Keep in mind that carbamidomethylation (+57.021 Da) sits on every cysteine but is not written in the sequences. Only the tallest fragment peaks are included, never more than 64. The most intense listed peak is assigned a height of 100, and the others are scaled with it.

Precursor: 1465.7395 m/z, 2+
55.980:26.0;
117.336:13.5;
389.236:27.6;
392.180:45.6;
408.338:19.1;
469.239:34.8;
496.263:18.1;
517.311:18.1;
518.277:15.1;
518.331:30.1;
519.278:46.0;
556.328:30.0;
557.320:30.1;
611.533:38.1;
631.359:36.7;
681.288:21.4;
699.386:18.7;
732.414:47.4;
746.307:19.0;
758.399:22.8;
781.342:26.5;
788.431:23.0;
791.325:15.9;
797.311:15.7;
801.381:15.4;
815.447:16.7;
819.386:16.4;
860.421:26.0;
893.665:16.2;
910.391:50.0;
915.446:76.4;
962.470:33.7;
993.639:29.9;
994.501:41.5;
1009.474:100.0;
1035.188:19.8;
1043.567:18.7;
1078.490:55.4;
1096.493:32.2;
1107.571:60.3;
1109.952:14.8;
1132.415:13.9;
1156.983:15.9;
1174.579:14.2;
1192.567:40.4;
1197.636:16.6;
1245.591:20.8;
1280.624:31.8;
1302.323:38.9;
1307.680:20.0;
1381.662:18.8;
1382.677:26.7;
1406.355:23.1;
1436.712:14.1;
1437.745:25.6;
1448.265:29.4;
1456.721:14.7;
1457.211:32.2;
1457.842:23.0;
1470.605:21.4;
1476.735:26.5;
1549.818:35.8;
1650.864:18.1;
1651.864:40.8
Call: YLDMGTTQVSLATIESILMMTLELEK, near certain, 99%
Modifications: none | Molecular formula: C128H216N28O43S3 | Precursor mass error: -3.2 ppm | Explained intensity: 44% | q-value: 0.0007 | From protein: LRRC37A/B like protein 1 C-terminal domain-containing protein (LOC100063851, A0A9L0T5T2) | Position in protein: 1244-1269 | Precursor neutral mass: 2929.464 Da | Order not fixed by the main ion series: Y1-D3, M4-T6, T7-Q8, L11-A12, S16-I17, L24-K26
Interpreted peaks: 389.24 y3, 392.18 b3, 518.28 y4, 631.36 y5, 681.29 b6, 732.41 y6, 910.39 b8, 994.50 y8, 1009.47 b9, 1078.49 b10-18, 1096.49 b10, 1107.57 y9, 1192.57 b11-17, 1280.62 b12, 1307.68 y11, 1381.66 b13, 1382.68 b13 isotope, 1436.71 y12, 1456.72 prec-18^2+, 1457.21 prec-17^2+, 1476.74 b14-18, 1549.82 y13, 1650.86 y14

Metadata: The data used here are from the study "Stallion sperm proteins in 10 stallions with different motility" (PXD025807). The origin of the sample is Equus caballus. Conditions of this sample: material: spermatozoa; method: reversed-phase UHPLC, positive ESI, Q-TOF, auto MS/MS, label-free. Digestion protease: trypsin. Fragmentation | CID.